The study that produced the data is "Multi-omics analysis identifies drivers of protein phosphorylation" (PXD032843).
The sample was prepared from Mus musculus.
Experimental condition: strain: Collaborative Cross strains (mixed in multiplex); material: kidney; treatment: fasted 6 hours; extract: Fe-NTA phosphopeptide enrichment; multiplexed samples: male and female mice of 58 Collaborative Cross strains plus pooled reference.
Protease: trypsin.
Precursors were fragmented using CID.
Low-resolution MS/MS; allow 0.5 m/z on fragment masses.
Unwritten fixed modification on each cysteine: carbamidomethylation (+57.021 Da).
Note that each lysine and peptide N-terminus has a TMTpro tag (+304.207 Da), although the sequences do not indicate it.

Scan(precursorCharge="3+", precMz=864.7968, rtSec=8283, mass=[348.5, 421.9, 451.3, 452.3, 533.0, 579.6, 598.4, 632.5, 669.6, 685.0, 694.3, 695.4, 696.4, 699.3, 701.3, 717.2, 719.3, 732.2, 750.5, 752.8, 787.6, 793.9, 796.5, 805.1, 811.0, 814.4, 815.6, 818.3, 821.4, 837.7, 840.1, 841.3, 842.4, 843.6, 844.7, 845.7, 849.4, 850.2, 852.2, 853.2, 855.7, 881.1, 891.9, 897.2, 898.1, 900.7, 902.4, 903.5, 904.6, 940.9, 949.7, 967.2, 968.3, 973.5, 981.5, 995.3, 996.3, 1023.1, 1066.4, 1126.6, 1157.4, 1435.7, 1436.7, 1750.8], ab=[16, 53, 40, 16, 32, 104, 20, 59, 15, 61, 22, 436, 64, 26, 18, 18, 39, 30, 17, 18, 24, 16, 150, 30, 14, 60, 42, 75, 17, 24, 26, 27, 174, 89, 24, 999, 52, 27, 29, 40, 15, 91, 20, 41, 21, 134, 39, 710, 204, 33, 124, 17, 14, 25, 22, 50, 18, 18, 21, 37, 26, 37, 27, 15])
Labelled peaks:
y1 451.3
y2 598.4
y3 695.4
y4 842.4
y4(2+) 421.9
y5 973.5
y7(2+) 579.6
y9(2+) 685.0
y12(2+) 845.7
y13(2+) 881.1
y15(2+) 981.5
b3 632.5
b6 903.5
b11 1435.7
b14 1750.8
b15(2+) 949.7
y12-98(2+) 796.5
b5-18 814.4
b9-98 1126.6
b15-98(2+) 900.7
y1 M+1 452.3
y3 M+1 696.4
b6 M+1 904.6
b11 M+1 1436.7
Possible identities: {"TLISLAPGS[Phospho]PNPSMFPFK": "very high"}
Molecular formula: C105[13C]14H189N22[15N]4O33PS | Precursor mass error: -1.3 ppm | Intensity explained: 76% | Protein match: Kynurenine/alpha-aminoadipate aminotransferase, mitochondrial (Aadat, Q9WVM8) | Protein positions: 32-49 | Taxon: Mus musculus | Measured neutral mass: 2591.369 Da | Residues the ladder does not order: T1-I3, S4-L5, P7-S9, P10-N11, P12-S13